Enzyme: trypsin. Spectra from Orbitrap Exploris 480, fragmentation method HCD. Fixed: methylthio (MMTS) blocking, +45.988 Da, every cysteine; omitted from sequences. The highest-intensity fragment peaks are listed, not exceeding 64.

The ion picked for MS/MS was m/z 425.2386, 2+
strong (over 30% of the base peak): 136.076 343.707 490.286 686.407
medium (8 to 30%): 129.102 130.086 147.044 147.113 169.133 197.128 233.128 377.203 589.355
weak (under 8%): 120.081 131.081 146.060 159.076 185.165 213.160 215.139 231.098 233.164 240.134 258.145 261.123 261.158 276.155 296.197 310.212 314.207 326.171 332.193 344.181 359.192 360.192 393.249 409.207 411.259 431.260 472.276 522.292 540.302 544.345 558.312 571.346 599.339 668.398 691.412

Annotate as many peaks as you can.
147.113 is y1; 276.155 is y2; 377.203 is y3; 490.286 is y4; 589.355 is y5; 686.407 is y6; 343.707 is y6²⁺; 261.123 is b2; 360.192 is b3; 129.102 is y1-H2O; 130.086 is y1-NH3; 258.145 is y2-H2O; 359.192 is y3-H2O; 472.276 is y4-H2O; 571.346 is y5-H2O; 668.398 is y6-H2O; 233.128 is a2; 332.193 is a3; 169.133 is int. PV-CO; 185.165 is int. VL-CO; 197.128 is int. PV; 213.160 is int. VL; 215.139 is int. LT; 231.098 is int. TE; 296.197 is int. VLT-H2O; 310.212 is int. PVL; 314.207 is int. VLT; 326.171 is int. LTE-H2O; 344.181 is int. LTE; 411.259 is int. PVLT; 540.302 is int. PVLTE; 136.076 is immonium Y

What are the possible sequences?
YPVLTEK [99%]

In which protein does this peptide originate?
Large ribosomal subunit protein uL23c (rpl23, P06390), residues 6 to 12.